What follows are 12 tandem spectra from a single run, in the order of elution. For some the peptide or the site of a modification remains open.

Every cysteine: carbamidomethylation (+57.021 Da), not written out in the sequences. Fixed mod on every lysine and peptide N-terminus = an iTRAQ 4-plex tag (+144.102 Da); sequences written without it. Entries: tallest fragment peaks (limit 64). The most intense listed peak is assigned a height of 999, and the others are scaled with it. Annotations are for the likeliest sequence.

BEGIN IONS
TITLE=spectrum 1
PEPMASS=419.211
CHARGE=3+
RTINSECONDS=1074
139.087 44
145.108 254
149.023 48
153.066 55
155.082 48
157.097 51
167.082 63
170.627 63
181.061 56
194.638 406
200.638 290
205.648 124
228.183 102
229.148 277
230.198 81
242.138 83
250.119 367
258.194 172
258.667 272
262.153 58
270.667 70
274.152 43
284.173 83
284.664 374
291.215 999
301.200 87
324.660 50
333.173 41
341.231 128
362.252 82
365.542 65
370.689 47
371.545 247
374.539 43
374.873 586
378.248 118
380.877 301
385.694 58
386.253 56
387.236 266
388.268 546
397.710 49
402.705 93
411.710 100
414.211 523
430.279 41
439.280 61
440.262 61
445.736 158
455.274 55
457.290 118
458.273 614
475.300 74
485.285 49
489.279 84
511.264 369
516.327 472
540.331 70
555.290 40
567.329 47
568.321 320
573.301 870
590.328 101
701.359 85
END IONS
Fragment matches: 291.215 y1 +K, 388.268 y2 +P, 194.638 y2^2, 258.194 b1 +L, 387.236 b2 +E, 458.273 b3 +A, 573.301 b4 +D, 701.359 b5 +Q, 457.290 y3-H3PO4, 229.148 y3-H3PO4^2, 440.262 b3-H2O, 555.290 b4-H2O, 230.198 a1, 430.279 a3, 145.108 intact tag
Plausible peptides: {"LEADQS(+79.97)PK": 0.99}

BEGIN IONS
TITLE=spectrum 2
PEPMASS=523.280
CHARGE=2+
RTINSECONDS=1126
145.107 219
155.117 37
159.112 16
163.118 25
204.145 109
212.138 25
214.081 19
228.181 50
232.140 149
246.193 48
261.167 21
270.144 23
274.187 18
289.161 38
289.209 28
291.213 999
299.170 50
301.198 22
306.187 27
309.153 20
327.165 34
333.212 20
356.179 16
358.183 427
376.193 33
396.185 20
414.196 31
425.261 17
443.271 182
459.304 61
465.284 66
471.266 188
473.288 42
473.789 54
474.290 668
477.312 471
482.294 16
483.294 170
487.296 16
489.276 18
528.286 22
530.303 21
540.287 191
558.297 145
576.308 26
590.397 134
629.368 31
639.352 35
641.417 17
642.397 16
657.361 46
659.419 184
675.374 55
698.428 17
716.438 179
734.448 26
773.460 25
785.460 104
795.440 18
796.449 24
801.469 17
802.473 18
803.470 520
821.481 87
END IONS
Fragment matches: 291.213 y1 +K, 477.312 y3 +SV, 590.397 y4 +I, 232.140 b1 +S, 289.161 b2 +G, 274.187 y1-NH3, 459.304 y3-H2O, 659.419 y5-H3PO4, 716.438 y6-H3PO4, 358.183 b3-H3PO4, 471.266 b4-H3PO4, 558.297 b5-H3PO4, 657.361 b6-H3PO4, 204.145 a1, 261.167 a2, 474.290 precursor-H3PO4^2, 145.107 intact tag
Plausible peptides: {"SGS(+79.97)ISVK": 0.95}

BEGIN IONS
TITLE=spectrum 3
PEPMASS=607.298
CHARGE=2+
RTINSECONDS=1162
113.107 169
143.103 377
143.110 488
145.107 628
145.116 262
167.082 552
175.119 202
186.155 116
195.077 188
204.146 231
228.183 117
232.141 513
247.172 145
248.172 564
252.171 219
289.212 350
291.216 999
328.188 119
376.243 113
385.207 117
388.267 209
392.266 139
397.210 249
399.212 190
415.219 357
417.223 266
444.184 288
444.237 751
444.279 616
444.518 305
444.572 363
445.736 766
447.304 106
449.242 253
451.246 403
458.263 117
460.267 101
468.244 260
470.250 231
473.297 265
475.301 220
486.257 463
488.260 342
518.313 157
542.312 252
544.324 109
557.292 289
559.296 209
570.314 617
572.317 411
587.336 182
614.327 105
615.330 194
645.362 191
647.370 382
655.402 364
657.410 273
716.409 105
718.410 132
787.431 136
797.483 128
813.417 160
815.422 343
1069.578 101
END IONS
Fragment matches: 291.216 y1 +K, 451.246 y2 +C, 647.370 y4 +PV, 718.410 y5 +A, 232.141 b1 +S, 787.431 y6-H3PO4, 204.146 a1
Plausible peptides: {"SPS(+79.97)APVCK": 0.98}

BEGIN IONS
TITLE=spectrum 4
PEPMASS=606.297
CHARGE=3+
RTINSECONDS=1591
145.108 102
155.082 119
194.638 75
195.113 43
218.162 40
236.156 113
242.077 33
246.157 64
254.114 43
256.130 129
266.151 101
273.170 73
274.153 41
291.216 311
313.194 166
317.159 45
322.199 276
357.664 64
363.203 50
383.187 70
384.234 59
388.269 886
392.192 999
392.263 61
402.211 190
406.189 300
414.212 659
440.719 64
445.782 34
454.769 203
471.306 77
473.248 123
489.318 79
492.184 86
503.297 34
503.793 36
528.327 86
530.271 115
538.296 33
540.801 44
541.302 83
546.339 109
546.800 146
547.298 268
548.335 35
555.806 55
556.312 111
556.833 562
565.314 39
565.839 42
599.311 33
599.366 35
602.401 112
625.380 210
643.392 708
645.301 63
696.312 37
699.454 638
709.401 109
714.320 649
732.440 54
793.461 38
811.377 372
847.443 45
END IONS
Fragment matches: 291.216 y1 +K, 388.269 y2 +P, 194.638 y2^2, 489.318 y3 +T, 546.339 y4 +G, 643.392 y5 +P, 322.199 y5^2, 454.769 y8^2 +PPA, 503.297 y9^2 +P, 273.170 b1 +Q, 402.211 b2 +E, 473.248 b3 +A, 530.271 b4 +G, 645.301 b5 +D, 471.306 y3-H2O, 236.156 y3-H2O^2, 528.327 y4-H2O, 625.380 y5-H2O, 313.194 y5-H2O^2, 714.320 b6-H3PO4, 811.377 b7-H3PO4, 155.082 int PG, 195.113 int PP, 256.130 int PGT, 266.151 int PPA, 363.203 int PPPA
Plausible peptides: {"QEAGDS(+79.97)PPPAPGTPK": 0.99}

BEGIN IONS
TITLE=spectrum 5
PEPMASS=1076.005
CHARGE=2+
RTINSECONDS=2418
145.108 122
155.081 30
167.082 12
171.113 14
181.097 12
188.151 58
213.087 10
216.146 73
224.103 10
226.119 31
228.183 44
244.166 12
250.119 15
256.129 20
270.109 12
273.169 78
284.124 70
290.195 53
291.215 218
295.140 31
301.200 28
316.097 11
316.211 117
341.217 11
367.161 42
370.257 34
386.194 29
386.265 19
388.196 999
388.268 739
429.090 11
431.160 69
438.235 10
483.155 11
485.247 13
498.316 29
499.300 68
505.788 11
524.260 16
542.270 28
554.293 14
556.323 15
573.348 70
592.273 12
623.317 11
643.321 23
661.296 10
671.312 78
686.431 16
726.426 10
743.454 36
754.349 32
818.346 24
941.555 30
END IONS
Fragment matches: 291.215 y1 +K, 388.268 y2 +P, 573.348 y4 +GQ, 686.431 y5 +L, 743.454 y6 +G, 941.555 y8 +PT, 216.146 b1 +A, 273.169 b2 +G, 388.196 b3 +D, 485.247 b4 +P, 542.270 b5 +G, 671.312 b6 +E, 818.346 b7 +M(+15.99), 370.257 y2-H2O, 498.316 y3-H2O, 499.300 y3-NH3, 556.323 y4-NH3, 726.426 y6-NH3, 505.788 y9-H3PO4^2, 524.260 b5-H2O, 754.349 b7-CH4SO, 188.151 a1, 643.321 a6, 155.081 int PG, 171.113 int GL, 213.087 int DP, 226.119 int PQ, 256.129 int PTG, 270.109 int GDP, 284.124 int PGE, 431.160 int PGEM(+15.99), 554.293 int PTGLGQ, 145.108 intact tag
Plausible peptides: {"AGDPGEM(+15.99)PQS(+79.97)PTGLGQPK": 0.99}

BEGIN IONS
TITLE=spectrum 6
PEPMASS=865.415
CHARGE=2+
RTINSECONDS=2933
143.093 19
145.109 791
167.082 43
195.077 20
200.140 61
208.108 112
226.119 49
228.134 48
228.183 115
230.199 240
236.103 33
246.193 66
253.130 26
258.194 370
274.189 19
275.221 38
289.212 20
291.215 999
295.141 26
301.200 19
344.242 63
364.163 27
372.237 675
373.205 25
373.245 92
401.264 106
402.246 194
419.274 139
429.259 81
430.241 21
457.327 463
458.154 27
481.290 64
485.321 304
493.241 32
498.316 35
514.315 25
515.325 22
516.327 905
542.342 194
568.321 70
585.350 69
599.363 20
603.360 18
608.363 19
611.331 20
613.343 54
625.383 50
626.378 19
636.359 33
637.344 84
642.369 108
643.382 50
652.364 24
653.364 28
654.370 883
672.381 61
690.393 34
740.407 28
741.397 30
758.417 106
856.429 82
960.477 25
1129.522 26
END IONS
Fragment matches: 291.215 y1 +K, 419.274 y2 +Q, 516.327 y3 +P, 603.360 y4 +S, 258.194 b1 +L, 372.237 b2 +N, 485.321 b3 +L, 542.342 b4 +G, 758.417 b6 +TD, 960.477 b8 +SD, 274.189 y1-NH3, 401.264 y2-H2O, 402.246 y2-NH3, 498.316 y3-H2O, 585.350 y4-H2O, 672.381 y5-H3PO4, 625.383 b5-H2O, 740.407 b6-H2O, 741.397 b6-NH3, 230.199 a1, 344.242 a2, 457.327 a3, 200.140 int NL-CO, 226.119 int PQ, 228.134 int NL, 145.109 intact tag
Plausible peptides: {"LNLGTDSDS(+79.97)SPQK": 0.55, "LNLGTDS(+79.97)DSSPQK": 0.25, "LNLGTDSDSS(+79.97)PQK": 0.20}
Same sequence; the site is what is uncertain.

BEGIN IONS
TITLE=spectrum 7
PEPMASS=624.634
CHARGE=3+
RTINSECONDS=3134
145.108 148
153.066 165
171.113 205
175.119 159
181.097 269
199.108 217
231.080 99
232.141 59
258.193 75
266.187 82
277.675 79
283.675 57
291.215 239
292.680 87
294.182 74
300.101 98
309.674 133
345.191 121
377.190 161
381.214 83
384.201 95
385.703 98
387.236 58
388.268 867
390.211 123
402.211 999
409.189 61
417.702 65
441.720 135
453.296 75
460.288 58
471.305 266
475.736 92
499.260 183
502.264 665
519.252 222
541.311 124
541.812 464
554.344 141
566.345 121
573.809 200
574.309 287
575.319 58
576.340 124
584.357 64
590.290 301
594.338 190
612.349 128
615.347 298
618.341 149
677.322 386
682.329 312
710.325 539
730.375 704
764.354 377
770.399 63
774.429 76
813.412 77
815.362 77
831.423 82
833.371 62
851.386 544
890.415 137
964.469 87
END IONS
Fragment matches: 175.119 y1 +R, 390.211 y3 +NT, 519.252 y4 +E, 590.290 y5 +A, 677.322 y6 +S, 764.354 y7 +S, 851.386 y8 +S, 964.469 y9 +I, 232.141 b1 +S, 710.325 b5, 833.371 y8-H2O, 402.211 b3-H3PO4, 499.260 b4-H3PO4, 612.349 b5-H3PO4, 890.415 b7-H2O, 682.329 a5, 145.108 intact tag
Plausible peptides: {"SST(+79.97)PLPTISSSAENTR": 0.75, "SS(+79.97)TPLPTISSSAENTR": 0.25}
Same sequence; the site is what is uncertain.

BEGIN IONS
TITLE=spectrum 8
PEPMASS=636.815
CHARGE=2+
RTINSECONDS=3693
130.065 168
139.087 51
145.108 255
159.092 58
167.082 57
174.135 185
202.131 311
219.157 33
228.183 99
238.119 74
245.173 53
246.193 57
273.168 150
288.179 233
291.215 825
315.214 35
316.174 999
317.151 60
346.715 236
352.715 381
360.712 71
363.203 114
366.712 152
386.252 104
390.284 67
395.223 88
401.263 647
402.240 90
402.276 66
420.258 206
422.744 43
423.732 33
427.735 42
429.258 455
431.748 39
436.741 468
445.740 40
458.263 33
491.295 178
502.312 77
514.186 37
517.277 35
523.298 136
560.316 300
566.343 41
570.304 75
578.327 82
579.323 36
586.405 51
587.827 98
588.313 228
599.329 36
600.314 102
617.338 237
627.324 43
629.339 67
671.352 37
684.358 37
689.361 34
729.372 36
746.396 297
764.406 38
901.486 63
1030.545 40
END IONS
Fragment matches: 291.215 y1 +K, 420.258 y2 +E, 491.295 y3 +A, 202.131 b1 +G, 316.174 b2 +N, 429.258 b3 +I, 560.316 y4-H3PO4, 746.396 y5-H3PO4, 684.358 b5-H3PO4, 174.135 a1, 288.179 a2, 401.263 a3, 587.827 precursor-H3PO4^2, 159.092 immonium W, 145.108 intact tag
Plausible peptides: {"GNIWS(+79.97)AEK": 0.99}

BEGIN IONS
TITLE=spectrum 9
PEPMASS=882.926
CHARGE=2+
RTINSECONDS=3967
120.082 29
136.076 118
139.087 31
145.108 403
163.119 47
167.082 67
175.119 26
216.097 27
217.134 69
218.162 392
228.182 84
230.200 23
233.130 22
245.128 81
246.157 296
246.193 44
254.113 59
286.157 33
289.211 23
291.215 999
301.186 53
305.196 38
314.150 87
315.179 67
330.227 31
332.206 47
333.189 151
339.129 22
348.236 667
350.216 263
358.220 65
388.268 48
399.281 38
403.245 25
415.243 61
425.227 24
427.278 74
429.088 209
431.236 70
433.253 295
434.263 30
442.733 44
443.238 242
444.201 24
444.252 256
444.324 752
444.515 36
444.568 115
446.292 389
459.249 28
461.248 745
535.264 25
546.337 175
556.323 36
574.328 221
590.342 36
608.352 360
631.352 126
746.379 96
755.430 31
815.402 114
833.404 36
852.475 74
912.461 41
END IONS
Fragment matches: 291.215 y1 +K, 348.236 y2 +G, 608.352 y4 +YP, 852.475 y6 +PF, 246.157 b1 +T, 333.189 b2 +S, 461.248 b3 +Q, 574.328 b4 +L, 631.352 b5 +G, 746.379 b6 +D, 330.227 y2-H2O, 427.278 y3-H2O, 590.342 y4-H2O, 315.179 b2-H2O, 443.238 b3-H2O, 556.323 b4-H2O, 815.402 b7-H3PO4, 912.461 b8-H3PO4, 218.162 a1, 305.196 a2, 433.253 a3, 546.337 a4, 216.097 int SQ, 217.134 int PF-CO, 245.128 int PF, 120.082 immonium F, 136.076 immonium Y, 145.108 intact tag
Plausible peptides: {"TSQLGDS(+79.97)PFYPGK": 0.99}

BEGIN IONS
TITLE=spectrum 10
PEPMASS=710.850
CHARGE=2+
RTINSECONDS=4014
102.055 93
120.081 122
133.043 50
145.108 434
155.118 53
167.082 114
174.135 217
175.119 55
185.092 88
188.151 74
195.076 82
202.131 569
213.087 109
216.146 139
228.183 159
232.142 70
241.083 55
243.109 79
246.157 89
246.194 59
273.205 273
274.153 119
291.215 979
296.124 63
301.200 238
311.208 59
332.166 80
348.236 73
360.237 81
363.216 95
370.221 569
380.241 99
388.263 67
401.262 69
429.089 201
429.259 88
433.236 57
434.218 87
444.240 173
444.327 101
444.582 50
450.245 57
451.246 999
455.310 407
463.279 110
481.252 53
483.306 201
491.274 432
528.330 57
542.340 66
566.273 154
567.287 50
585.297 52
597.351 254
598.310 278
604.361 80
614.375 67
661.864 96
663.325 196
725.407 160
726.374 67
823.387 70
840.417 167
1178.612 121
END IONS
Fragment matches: 291.215 y1 +K, 451.246 y2 +C, 598.310 y3 +F, 726.374 y4 +Q, 840.417 y5 +N, 202.131 b1 +G, 301.200 b2 +V, 823.387 b6, 433.236 y2-H2O, 434.218 y2-NH3, 370.221 b3-H3PO4, 483.306 b4-H3PO4, 597.351 b5-H3PO4, 725.407 b6-H3PO4, 174.135 a1, 273.205 a2, 661.864 precursor-H3PO4^2, 243.109 int NQ, 120.081 immonium F, 133.043 immonium C(cam), 145.108 intact tag
Plausible peptides: {"GVS(+79.97)INQFCK": 0.99}

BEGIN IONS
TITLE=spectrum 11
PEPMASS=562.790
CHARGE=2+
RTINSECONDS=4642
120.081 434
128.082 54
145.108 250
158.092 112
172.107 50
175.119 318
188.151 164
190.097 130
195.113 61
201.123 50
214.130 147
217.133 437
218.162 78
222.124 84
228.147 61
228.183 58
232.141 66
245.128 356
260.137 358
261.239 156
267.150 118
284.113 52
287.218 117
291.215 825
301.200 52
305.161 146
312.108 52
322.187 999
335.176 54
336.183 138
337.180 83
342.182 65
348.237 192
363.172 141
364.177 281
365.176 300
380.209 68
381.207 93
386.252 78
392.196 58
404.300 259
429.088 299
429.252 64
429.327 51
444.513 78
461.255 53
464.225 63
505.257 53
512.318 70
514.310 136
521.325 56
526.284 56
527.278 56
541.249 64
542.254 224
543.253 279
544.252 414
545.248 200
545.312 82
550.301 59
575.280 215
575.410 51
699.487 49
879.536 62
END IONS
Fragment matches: 175.119 y1 +R, 322.187 y2 +F, 550.301 y4 +LD, 260.137 b1 +D, 575.280 b4 +LSD, 158.092 y1-NH3, 305.161 y2-NH3, 232.141 a1, 120.081 immonium F, 145.108 intact tag
Plausible peptides: {"DLSDLDFR": 0.85, "DSDIIDFR": 0.15}
More than one sequence is compatible with the scan.

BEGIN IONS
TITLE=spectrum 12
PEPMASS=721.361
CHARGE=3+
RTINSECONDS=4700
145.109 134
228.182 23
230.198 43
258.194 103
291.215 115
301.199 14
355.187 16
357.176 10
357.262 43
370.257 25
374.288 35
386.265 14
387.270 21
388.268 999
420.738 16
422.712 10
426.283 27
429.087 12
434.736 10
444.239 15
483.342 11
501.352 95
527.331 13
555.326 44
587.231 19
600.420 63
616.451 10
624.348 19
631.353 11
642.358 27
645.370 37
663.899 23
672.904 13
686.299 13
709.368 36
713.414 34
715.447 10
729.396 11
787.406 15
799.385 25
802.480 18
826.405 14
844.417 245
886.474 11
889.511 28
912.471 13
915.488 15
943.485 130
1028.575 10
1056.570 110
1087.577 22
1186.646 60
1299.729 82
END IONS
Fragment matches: 291.215 y1 +K, 709.368 y5, 355.187 y5^2, 258.194 b1 +L, 631.353 b5, 645.370 y5-CH4SO, 787.406 b7-H3PO4, 886.474 b8-H3PO4, 230.198 a1, 388.268 a3, 357.176 int LGAD, 145.109 intact tag
Plausible peptides: {"LASTNS(+79.97)SVLGADLPSSM(+15.99)K": 0.50, "LASTNSS(+79.97)VLGADLPSSM(+15.99)K": 0.40}
Same sequence; the site is what is uncertain.

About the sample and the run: Organism(s): Homo sapiens. Quantitative phosphoproteomics comparing a metastatic clone of the colorectal cancer cell line HCT116 with its non-metastatic parent clone. Recorded for this sample: strain: HCT116; material: cells; extract: IMAC phosphopeptide enrichment; itraq mix: metastatic clone (116, 117) and non-metastatic parent clone (114, 115). Protease: trypsin. What were the spectra measured on? LTQ Orbitrap Velos.